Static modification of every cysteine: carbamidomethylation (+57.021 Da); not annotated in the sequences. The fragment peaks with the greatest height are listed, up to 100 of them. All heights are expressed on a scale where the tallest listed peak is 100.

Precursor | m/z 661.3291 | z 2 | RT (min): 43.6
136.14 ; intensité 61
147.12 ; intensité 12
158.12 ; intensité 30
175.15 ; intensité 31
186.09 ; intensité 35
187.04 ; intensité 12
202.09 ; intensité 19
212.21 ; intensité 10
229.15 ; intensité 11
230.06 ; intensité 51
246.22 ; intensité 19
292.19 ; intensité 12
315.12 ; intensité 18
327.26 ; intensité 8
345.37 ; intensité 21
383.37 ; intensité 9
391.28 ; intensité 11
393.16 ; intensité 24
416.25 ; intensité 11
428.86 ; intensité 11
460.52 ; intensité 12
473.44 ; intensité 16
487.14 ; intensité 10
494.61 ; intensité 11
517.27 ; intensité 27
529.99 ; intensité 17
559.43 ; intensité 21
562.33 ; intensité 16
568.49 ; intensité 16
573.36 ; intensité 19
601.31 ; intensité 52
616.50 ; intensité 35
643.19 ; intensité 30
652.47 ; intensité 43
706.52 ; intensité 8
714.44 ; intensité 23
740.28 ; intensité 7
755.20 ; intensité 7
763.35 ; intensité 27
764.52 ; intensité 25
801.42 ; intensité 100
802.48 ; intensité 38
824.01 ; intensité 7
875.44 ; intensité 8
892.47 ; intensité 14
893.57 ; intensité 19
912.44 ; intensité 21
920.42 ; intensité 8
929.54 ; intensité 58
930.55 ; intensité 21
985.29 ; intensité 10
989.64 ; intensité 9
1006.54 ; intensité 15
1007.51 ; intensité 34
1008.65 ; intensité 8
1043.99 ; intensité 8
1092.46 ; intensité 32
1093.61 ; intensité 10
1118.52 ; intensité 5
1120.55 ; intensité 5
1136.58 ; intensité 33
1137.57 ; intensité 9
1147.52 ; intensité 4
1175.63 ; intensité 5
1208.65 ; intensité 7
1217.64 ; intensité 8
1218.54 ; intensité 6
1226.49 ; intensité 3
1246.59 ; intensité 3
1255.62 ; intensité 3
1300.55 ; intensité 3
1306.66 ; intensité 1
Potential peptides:
1. NDYQSLQQVAR	confident, 99%
Elemental formula: C55H88N18O20 | Calculated mass: 1320.6422 Da | Error: +1.1 ppm | Intensity explained: 49% | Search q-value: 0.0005 | Protein's organism: Danio rerio | Measured neutral mass: 1320.644 Da | Order not fixed by the main ion series: N1-D2
Fragment assignments:
801.42 y7+
136.14 immonium Y
929.54 y8+
601.31 y5+
230.06 b2+
652.47 parent-H2O++
802.48 y7+ iso1
1092.46 y9+
175.15 y1+
158.12 y1-NH3+
393.16 b3+
714.44 y6+
345.37 y3+
930.55 y8+ iso1
246.22 y2+
202.09 a2+
229.15 y2-NH3+
212.21 b2-H2O+
1093.61 y9+ iso1
327.26 y3-H2O+
1147.52 b10+

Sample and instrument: The biological source of the sample is Danio rerio. Recorded for this sample: material: extracellular vesicles. The proteins were cleaved with trypsin. For these measurements the instrument was LTQ Orbitrap and fragmentation was done by HCD. The fragment scans are low resolution (about ±0.5 m/z).